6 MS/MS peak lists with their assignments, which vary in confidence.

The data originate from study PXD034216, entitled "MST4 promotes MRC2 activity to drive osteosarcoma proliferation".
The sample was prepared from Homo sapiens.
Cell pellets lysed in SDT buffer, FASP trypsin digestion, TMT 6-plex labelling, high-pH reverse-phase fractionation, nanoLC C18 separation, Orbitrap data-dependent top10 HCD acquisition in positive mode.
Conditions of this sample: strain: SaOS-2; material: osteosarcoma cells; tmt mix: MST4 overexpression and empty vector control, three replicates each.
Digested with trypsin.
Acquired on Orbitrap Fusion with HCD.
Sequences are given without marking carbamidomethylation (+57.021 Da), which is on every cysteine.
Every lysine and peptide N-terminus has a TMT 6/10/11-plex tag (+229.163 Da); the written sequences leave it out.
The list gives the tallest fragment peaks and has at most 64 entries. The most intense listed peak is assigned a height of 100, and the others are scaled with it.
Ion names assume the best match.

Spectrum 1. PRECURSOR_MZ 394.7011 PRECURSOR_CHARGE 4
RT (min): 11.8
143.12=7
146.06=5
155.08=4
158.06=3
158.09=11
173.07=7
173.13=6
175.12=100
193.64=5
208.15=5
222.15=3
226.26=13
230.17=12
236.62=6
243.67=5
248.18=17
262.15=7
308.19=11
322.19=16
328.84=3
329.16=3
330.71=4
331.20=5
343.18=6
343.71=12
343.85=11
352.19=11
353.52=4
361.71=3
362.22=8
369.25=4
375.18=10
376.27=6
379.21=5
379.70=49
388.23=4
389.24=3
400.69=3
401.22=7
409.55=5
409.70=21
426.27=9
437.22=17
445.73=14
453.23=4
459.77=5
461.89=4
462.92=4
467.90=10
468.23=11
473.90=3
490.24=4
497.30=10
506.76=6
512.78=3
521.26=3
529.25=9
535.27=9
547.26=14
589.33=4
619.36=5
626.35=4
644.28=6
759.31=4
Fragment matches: 175.12 y1, 490.24 y3, 547.26 y4, 352.19 y5++, 409.70 y6++, 193.64 b1++, 222.15 b2++, 322.19 b4++, 379.70 b5++, 437.22 b6++, 343.85 b7+++, 467.90 b10+++, 158.09 y1-NH3, 375.18 y2-H2O, 529.25 y4-H2O, 400.69 y6-H2O++, 426.27 b2-NH3, 497.30 b3-NH3, 626.35 b4-NH3, 506.76 b7-NH3++, 535.27 b8-NH3++, 155.08 GP internal, 329.16 DRG internal, 230.17 tag ion, 468.23 b10+++ iso1
Best match: RGAEDDRGPW[Dioxidation]R
Certainty: probable
Molecular formula: C62[13C]4H103N22[15N]O22 | Theoretical neutral mass: 1574.7753 Da | Intensity explained: 61%

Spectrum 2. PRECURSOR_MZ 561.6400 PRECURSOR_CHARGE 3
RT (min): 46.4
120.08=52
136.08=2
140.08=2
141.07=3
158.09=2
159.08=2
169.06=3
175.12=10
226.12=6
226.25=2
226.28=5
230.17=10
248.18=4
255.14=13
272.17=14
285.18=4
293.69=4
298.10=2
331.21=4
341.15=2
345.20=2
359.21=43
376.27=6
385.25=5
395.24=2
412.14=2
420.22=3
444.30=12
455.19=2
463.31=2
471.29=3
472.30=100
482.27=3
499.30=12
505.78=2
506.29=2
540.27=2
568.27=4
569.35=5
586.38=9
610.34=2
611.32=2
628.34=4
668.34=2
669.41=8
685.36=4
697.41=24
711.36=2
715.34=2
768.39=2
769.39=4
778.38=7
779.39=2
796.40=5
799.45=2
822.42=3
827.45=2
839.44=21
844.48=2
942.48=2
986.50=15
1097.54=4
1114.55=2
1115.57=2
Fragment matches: 175.12 y1, 272.17 y2, 385.25 y3, 499.30 y4, 628.34 y5, 685.36 y6, 768.39 y7, 839.44 y8, 420.22 y8++, 986.50 y9, 1114.55 y10, 359.21 b1, 472.30 b2, 569.35 b3, 697.41 b4, 844.48 b5, 158.09 y1-NH3, 255.14 y2-NH3, 482.27 y4-NH3, 610.34 y5-H2O, 611.32 y5-NH3, 668.34 y6-NH3, 822.42 y8-NH3, 1097.54 y10-NH3, 827.45 b5-NH3, 331.21 a1, 444.30 a2, 669.41 a4, 141.07 T[Dehydrated]G internal, 226.12 PQ internal, 341.15 AT[Dehydrated]GE internal, 120.08 immonium F, 230.17 tag ion
Best match: ELPQFAT[Dehydrated]GENLPR
Certainty: probable
Molecular formula: C73[13C]4H120N19[15N]O22 | Theoretical neutral mass: 1681.8991 Da | Intensity explained: 81%

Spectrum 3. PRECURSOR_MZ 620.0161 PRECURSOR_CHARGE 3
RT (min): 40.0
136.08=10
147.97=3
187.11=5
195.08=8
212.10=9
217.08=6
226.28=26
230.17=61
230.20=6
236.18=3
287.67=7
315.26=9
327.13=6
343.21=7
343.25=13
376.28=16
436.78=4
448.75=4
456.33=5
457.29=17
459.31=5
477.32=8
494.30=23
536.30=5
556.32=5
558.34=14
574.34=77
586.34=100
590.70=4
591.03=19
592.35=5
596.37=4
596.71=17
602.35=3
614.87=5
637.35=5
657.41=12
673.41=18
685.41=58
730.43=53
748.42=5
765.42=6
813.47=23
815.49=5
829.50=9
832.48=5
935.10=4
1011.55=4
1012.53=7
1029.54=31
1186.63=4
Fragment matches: 376.28 y1, 477.32 y2, 574.34 y3, 287.67 y3++, 673.41 y4, 730.43 y5, 829.50 y6, 343.25 b1, 457.29 b2, 586.34 b3, 685.41 b4, 813.47 b5, 1029.54 b7, 459.31 y2-H2O, 556.32 y3-H2O, 1012.53 b7-NH3, 315.26 a1, 558.34 a3, 657.41 a4, 217.08 TD internal, 230.17 tag ion
Best match: INEVQTDVGVD[Dehydrated]TK
Certainty: uncertain
Alternative assignments: INEVQTDVGVDT[Dehydrated]K (outside chance)

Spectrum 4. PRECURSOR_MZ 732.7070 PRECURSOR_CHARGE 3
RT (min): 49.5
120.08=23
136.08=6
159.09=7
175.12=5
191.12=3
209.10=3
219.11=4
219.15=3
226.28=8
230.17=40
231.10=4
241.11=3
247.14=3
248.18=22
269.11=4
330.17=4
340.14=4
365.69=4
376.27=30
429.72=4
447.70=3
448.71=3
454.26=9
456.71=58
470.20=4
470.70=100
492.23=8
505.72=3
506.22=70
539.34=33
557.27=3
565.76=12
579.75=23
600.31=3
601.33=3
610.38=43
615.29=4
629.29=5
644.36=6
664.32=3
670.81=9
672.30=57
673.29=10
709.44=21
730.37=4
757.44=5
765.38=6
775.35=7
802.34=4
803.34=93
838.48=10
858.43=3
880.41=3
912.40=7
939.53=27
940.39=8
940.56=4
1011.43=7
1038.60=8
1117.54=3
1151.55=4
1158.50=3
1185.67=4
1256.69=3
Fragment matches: 376.27 y1, 539.34 y2, 610.38 y3, 709.44 y4, 838.48 y5, 939.53 y6, 1038.60 y7, 1185.67 y8, 557.27 b3, 672.30 b4, 803.34 b5, 940.39 b6, 470.70 b6++, 1011.43 b7, 506.22 b7++, 1158.50 b8, 579.75 b8++, 629.29 b9++, 670.81 b10-H2O++, 775.35 a5, 912.40 a6, 191.12 AF-CO internal, 209.10 HA internal, 219.11 AF internal, 219.15 FV-CO internal, 231.10 TE internal, 241.11 MH-CO internal, 247.14 FV internal, 269.11 MH internal, 330.17 VTE internal, 340.14 MHA internal, 120.08 immonium F, 136.08 immonium Y, 230.17 tag ion
Best match: Q[Ammonia-loss]SEDMHAFVTEVAYK
Certainty: favoured

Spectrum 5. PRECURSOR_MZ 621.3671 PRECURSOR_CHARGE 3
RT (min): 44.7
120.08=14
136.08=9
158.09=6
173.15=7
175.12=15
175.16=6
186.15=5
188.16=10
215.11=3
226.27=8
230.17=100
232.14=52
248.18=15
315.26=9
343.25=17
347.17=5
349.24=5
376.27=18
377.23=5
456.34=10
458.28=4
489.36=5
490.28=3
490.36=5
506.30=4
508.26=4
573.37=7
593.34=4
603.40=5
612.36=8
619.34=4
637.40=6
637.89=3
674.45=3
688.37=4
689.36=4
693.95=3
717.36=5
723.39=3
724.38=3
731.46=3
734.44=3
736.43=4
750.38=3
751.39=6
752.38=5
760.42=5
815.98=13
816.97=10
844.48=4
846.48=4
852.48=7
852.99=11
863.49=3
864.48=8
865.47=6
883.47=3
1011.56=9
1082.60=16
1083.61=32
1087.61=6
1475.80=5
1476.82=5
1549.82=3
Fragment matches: none made
Best match: not identified

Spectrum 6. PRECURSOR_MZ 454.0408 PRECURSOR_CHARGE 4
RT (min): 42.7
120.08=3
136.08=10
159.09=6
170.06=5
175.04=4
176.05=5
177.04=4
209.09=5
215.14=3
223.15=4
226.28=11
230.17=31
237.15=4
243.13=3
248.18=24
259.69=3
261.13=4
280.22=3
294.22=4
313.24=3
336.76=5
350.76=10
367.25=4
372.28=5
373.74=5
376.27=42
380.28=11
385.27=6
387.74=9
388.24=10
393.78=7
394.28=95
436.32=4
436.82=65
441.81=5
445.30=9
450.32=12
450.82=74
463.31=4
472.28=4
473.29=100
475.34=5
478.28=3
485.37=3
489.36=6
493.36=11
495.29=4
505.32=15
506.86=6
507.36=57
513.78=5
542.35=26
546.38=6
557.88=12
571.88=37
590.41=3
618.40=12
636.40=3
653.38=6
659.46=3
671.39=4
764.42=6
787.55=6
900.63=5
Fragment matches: 376.27 y1, 445.30 y2, 223.15 y2++, 542.35 y3, 671.39 y4, 294.22 b1++, 350.76 b2++, 787.55 b3, 394.28 b3++, 900.63 b4, 450.82 b4++, 507.36 b5++, 571.88 b6++, 636.40 b7++, 653.38 y4-H2O, 385.27 b3-H2O++, 441.81 b4-H2O++, 215.14 LE-CO internal, 243.13 LE internal, 230.17 tag ion
Best match: KISILEEPS[Dehydrated]K
Certainty: probable
Molecular formula: C75[13C]12H148N15[15N]3O22 | Theoretical neutral mass: 1812.1329 Da | Intensity explained: 49%